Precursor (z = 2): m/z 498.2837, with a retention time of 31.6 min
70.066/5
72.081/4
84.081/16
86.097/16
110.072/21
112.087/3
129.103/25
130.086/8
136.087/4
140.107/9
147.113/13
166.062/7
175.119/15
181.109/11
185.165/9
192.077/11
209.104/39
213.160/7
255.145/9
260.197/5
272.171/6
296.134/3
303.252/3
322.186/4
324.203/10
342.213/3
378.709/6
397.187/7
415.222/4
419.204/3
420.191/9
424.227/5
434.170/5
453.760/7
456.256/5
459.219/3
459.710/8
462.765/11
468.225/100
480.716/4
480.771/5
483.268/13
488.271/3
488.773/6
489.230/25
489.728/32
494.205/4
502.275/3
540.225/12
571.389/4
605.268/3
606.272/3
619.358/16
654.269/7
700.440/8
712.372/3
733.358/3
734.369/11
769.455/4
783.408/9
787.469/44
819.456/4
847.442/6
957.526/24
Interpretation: AHSEVIK(prop)R (prob. 90%)
Modifications: propionylation on K7 | Theoretical neutral mass: 994.5560 Da | Mass error: -3.1 ppm | Intensity explained: 28% | Backbone bonds with an ion: 5 of 7 | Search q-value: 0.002 | Protein: Melanoma-associated antigen C1 (MAGEC1, O60732) | Protein's organism: Homo sapiens | Neutral mass: 994.553 Da | Order not fixed by the main ion series: V5-K7
Peak annotations:
70.066/5 <unknown>
72.081/4 <immonium V>
84.081/16 <unknown>
86.097/16 <immonium L/I>
110.072/21 <immonium H>
112.087/3 <immonium R-NH3>
129.103/25 <unknown>
130.086/8 <unknown>
136.087/4 <unknown>
140.107/9 <unknown>
147.113/13 <unknown>
166.062/7 <unknown>
175.119/15 <y1>
181.109/11 <a2>
185.165/9 <unknown>
192.077/11 <unknown>
209.104/39 <b2>
213.160/7 <unknown>
255.145/9 <unknown>
260.197/5 <unknown>
272.171/6 <unknown>
296.134/3 <b3>
303.252/3 <unknown>
322.186/4 <unknown>
324.203/10 <unknown>
342.213/3 <y2-NH3>
378.709/6 <unknown>
397.187/7 <unknown>
415.222/4 <unknown>
419.204/3 <unknown>
420.191/9 <unknown>
424.227/5 <unknown>
434.170/5 <unknown>
453.760/7 <y7-H2O 2+>
456.256/5 <unknown>
459.219/3 <unknown>
459.710/8 <unknown>
462.765/11 <y7 2+>
468.225/100 <unknown>
480.716/4 <unknown>
480.771/5 <unknown>
483.268/13 <unknown>
488.271/3 <unknown>
488.773/6 <unknown>
489.230/25 <unknown>
489.728/32 <unknown>
494.205/4 <unknown>
502.275/3 <unknown>
540.225/12 <unknown>
571.389/4 <y4>
605.268/3 <unknown>
606.272/3 <unknown>
619.358/16 <unknown>
654.269/7 <unknown>
700.440/8 <y5>
712.372/3 <unknown>
733.358/3 <unknown>
734.369/11 <unknown>
769.455/4 <y6-H2O>
783.408/9 <unknown>
787.469/44 <y6>
819.456/4 <unknown>
847.442/6 <unknown>
957.526/24 <unknown>

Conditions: Sample organism: Homo sapiens. Conditions of this sample: strain: U2OS; material: cells (histone gel bands from total extract). The protease here was trypsin. Tandem mass spectra were obtained on Q Exactive HF by means of HCD fragmentation.